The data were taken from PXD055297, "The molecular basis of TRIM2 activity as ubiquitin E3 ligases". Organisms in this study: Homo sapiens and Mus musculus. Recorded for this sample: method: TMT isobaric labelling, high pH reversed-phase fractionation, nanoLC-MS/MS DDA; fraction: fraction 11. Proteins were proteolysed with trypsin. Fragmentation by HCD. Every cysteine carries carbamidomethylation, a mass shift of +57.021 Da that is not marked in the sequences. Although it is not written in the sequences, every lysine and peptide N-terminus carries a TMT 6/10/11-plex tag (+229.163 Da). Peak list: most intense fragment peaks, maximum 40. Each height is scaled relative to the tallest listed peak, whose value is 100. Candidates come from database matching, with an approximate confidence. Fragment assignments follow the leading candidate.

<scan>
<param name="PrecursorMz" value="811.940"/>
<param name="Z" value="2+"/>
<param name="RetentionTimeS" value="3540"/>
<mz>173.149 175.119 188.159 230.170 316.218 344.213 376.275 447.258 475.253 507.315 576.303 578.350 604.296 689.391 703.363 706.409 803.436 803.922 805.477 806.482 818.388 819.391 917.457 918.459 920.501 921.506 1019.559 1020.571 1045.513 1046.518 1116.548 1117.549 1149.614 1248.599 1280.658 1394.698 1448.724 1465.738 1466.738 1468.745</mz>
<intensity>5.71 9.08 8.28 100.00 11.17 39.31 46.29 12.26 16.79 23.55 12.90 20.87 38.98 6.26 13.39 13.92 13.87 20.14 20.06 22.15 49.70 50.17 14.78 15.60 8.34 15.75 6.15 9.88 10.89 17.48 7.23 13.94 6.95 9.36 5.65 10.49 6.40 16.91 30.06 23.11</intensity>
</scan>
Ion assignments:
- 376.275: y1
- 507.315: y2
- 578.350: y3
- 706.409: y4
- 805.477: y5
- 920.501: y6
- 1019.559: y7
- 344.213: b1
- 475.253: b2
- 604.296: b3
- 703.363: b4
- 818.388: b5
- 917.457: b6
- 1045.513: b7
- 1116.548: b8
- 689.391: y4-NH3
- 316.218: a1
- 447.258: a2
- 576.303: a3
- 230.170: cleaved tag
- 819.391: b5 M+1
- 918.459: b6 M+1
Rank 1: NMEVDVQAMK (0.90)
PTMs: only the fixed ones | Protein's organism: Mus musculus | Precursor neutral mass: 1621.865 Da | Order not fixed by the main ion series: none